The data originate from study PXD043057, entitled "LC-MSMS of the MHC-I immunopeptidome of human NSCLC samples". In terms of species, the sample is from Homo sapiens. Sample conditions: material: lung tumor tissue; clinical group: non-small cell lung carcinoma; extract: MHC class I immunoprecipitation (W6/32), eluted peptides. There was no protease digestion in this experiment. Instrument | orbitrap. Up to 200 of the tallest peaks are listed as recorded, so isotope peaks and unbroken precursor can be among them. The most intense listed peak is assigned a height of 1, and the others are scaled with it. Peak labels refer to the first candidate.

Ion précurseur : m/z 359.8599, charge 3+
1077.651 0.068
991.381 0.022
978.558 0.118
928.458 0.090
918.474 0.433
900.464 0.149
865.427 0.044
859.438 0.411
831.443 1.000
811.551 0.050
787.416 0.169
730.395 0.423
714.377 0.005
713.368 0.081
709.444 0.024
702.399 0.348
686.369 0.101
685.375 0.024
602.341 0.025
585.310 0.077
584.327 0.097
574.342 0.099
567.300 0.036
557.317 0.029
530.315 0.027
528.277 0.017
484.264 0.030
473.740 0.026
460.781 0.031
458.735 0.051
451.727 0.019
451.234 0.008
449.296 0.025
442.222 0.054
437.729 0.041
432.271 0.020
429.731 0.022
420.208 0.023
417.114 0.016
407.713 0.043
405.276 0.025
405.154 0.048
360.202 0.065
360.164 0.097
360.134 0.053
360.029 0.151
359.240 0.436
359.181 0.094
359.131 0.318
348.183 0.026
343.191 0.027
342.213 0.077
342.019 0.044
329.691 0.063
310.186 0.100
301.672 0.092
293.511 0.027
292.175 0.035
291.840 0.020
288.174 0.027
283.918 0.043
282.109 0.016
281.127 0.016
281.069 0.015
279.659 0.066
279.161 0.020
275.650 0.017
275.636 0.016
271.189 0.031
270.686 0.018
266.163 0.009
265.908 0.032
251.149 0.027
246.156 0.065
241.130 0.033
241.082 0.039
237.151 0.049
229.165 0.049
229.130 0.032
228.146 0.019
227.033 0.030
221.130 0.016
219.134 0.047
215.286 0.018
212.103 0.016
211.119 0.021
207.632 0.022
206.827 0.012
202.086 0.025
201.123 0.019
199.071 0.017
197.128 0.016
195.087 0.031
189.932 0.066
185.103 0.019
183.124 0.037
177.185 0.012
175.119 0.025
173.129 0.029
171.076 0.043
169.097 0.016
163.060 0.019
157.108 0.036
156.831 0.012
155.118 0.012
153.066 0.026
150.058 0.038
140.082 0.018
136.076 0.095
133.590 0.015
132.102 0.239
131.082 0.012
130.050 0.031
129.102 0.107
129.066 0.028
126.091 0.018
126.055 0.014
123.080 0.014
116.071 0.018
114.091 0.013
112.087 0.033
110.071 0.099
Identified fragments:
ion	m/z
imm. R-NH3	112.087
y1-H2O	114.091
y1	132.102
y2-H2O	201.123
b3²⁺	207.632
y2	219.134
b2-NH3	241.130
b4²⁺	251.149
b5²⁺	301.672
b8²⁺	473.740
b4-NH3	484.264
a5	574.342
b5-H2O	584.327
b5-NH3	585.310
b5	602.341
a6	702.399
b6-NH3	713.368
b6-NH3+i	714.377
b6	730.395
a7	831.443
b7	859.438
b8-H2O	928.458
ID: TRRSTQESL
Match probability: 0.99
Modified residues: none; Chemical formula: C42H76N16O17; Calculated monoisotopic mass: 1076.5574 Da; Mass error: +0.4 ppm; Explained intensity: 39%; Bonds covered: 6 of 8; Order taken from the database: T1-R3